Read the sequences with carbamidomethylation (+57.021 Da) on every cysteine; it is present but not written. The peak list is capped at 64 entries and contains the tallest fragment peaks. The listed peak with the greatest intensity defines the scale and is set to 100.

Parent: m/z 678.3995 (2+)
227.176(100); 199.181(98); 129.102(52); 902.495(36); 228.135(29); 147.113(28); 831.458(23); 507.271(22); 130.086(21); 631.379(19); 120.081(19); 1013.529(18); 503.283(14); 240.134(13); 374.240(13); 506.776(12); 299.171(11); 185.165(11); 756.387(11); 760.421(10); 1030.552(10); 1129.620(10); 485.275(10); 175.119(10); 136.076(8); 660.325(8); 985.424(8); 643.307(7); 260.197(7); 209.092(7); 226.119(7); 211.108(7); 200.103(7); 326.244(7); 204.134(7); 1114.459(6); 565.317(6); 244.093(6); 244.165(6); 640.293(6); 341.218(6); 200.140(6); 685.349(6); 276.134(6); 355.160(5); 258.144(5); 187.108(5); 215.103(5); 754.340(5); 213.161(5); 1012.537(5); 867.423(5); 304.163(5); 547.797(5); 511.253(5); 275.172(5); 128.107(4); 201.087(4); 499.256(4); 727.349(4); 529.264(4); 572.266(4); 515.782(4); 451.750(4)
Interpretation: LLVQAAEKENIK
ID confidence: 99%
Chemical formula: C60H106N16O19
Share of listed intensity explained: 77%
Backbone bonds with an ion: 10 of 11
Protein's organism: Treponema denticola
Precursor neutral mass: 1354.784 Da
Residues the ladder does not order: none
Identified fragments: 227.176 (b(2)) | 199.181 (a(2)) | 129.102 (y(1)-H2O) | 902.495 (y(8)) | 228.135 (internal VQ) | 147.113 (y(1)) | 831.458 (y(7)) | 507.271 (y(9)-NH3++) | 130.086 (y(1)-NH3) | 631.379 (y(5)) | 1013.529 (y(9)-NH3) | 503.283 (y(4)) | 240.134 (internal EK-H2O) | 374.240 (y(3)) | 506.776 (y(9)-H2O++) | 299.171 (internal VQA) | 185.165 (internal LV-CO) | 760.421 (y(6)) | 1030.552 (y(9)) | 1129.620 (y(10)) | 485.275 (y(4)-H2O) | 260.197 (y(2)) | 200.103 (internal QA) | 326.244 (b(3)) | 565.317 (y(10)++) | 244.093 (internal EN) | 341.218 (internal LVQ) | 200.140 (internal VQ-CO) | 258.144 (internal EK) | 213.161 (internal LV) | 1012.537 (y(9)-H2O) | 201.087 (internal AE) | 515.782 (y(9)++) | 451.750 (y(8)++)

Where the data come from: In terms of species, the sample is from Treponema denticola ATCC 35405. Conditions of this sample: strain: ATCC 35405. The protein sample was treated with trypsin for digestion. Mass spectrometer Q Exactive, fragmentation HCD.